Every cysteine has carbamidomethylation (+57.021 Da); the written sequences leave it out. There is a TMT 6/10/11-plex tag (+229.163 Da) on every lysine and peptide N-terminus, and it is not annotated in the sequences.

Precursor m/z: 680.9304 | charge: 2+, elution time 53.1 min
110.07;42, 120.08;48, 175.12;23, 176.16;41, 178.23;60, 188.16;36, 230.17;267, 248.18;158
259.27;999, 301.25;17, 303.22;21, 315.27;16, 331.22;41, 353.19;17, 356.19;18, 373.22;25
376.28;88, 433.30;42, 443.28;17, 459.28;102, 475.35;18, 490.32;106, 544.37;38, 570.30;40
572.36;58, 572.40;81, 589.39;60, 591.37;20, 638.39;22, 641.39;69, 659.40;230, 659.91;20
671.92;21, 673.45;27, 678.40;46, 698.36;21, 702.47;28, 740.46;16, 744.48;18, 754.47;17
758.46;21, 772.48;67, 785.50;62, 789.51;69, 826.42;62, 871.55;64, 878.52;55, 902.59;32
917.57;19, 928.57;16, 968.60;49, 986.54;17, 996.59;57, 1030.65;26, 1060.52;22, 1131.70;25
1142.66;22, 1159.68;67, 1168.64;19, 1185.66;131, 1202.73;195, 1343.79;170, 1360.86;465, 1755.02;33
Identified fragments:
ion	m/z
tag ion	230.17
a1	303.22
b1	331.22
y1	376.28
y2	433.30
y7-NH3++	443.28
b2	459.28
y3	490.32
a3	544.37
b3	572.36
y4	589.39
b4-H2O	641.39
b4	659.40
y5	702.47
a5	744.48
b5-H2O	754.47
b5	772.48
y6	789.51
b6	871.55
y7	902.59
b7	928.57
y8	1030.65
precursor	1360.86
Putative peptide: TQLSLVGGK
Reliability: secure
PTMs: only the fixed ones
Molecular formula: C55[13C]8H111N13[15N]2O17
Calculated monoisotopic mass: 1359.8491 Da
Error: -2.1 ppm
Share of listed intensity explained: 40%
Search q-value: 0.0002
Source protein: Rifampicin phosphotransferase (rph, O34309)
Species: Bacillus subtilis
Measured neutral mass: 1359.846 Da
Residues the ladder does not order: none

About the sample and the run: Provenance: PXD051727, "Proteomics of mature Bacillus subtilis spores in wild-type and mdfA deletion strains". Organism(s): Bacillus subtilis PY79. Sample details: strain: PY79; material: mature spores; extract: high pH reversed-phase peptide fraction; fraction: 7. Protease: trypsin. MS/MS acquired on Orbitrap Fusion.